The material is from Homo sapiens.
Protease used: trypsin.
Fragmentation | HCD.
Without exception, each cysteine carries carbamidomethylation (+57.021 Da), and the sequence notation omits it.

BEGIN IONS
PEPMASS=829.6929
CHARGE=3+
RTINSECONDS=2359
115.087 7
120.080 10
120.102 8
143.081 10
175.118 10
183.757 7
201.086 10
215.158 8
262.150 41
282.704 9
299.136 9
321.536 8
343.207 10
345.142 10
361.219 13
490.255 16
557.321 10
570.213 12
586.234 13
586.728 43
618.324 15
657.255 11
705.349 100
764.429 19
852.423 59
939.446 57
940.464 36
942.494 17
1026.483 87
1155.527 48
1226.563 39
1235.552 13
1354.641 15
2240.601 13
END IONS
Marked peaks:
175.118: y1 +R
262.150: y2 +S
361.219: y3 +V
490.255: y4 +E
618.324: y5 +Q
705.349: y6 +S
852.423: y7 +F
939.446: y8 +S
1026.483: y9 +S
1155.527: y10 +E
1226.563: y11 +A
1354.641: y13 +GA
143.081: b2 +AA
345.142: b4 +DS
343.207: y3-H2O
570.213: b6-NH3
657.255: b7-NH3
115.087: a2
201.086: int AE
120.080: imm. F
Likeliest peptide: AADSQNSGEGNTGAAESSFSQEVSR at M+1
Certainty: 90%
PTMs: none; Chemical formula: C97H152N32O45; Cleavages seen: 14 of 24; Organism: Homo sapiens; Precursor neutral mass: 2486.057 Da (M+1 peak)